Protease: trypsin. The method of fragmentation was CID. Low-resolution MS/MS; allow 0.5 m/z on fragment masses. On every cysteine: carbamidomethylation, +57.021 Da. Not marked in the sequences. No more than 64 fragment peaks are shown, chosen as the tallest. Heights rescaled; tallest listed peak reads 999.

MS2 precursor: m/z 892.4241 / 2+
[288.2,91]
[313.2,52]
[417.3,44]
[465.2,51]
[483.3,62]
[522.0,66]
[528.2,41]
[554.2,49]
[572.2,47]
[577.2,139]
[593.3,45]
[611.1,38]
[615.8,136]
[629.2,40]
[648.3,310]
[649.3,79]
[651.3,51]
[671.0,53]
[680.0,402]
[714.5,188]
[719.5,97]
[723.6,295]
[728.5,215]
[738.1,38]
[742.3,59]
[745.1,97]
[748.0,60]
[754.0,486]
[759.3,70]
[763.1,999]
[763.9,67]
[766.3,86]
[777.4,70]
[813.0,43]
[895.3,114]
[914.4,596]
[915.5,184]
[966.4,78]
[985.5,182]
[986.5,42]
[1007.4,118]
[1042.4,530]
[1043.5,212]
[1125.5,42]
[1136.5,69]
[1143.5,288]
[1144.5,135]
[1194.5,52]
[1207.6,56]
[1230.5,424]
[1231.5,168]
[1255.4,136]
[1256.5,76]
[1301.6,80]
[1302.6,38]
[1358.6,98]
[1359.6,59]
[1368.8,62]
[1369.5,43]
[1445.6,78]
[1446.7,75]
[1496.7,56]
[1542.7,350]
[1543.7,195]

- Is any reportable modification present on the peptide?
  No, none to report.

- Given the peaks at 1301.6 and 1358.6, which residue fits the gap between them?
  Delta = 57.0; match: glycine (G) (residue mass 57.0).

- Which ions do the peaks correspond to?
  288.2,y2
417.3,y3
465.2,b6-H2O
483.3,b6
554.2,b7
572.2,y10^2
577.2,y4
615.8,y11^2
648.3,y5
649.3,y5 isotope
651.3,y12^2
680.0,y13^2
714.5,y14-H2O^2
723.6,y14^2
742.3,b9
759.3,y6-H2O
763.1,y15-H2O^2
777.4,y6
914.4,y7
915.5,y7 isotope
985.5,y8
986.5,y8 isotope
1007.4,b12
1042.4,y9
1043.5,y9 isotope
1125.5,y10-H2O
1136.5,b13
1143.5,y10
1144.5,y10 isotope
1207.6,b14
1230.5,y11
1231.5,y11 isotope
1301.6,y12
1302.6,y12 isotope
1358.6,y13
1359.6,y13 isotope
1445.6,y14
1446.7,y14 isotope
1496.7,b16
1542.7,y15
1543.7,y15 isotope

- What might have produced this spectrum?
    AAVPSGASTGAHEACELR (confident)

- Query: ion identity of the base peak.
  m/z 763.1 corresponds to y15-H2O^2, i.e. the last 15 residues (PSGASTGAHEACELR), charge 2+ after loss of water.

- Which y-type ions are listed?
  y2, y3, y4, y5, y6, y7, y8, y9, y10, y11, y12, y13, y14 and y15.

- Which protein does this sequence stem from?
  Enolase (eno, Q6MPQ2, Bdellovibrio bacteriovorus), residues 35 to 52.

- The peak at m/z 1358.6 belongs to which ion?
  Assignment for m/z 1358.6: y13, i.e. the last 13 residues (GASTGAHEACELR), charge 1+.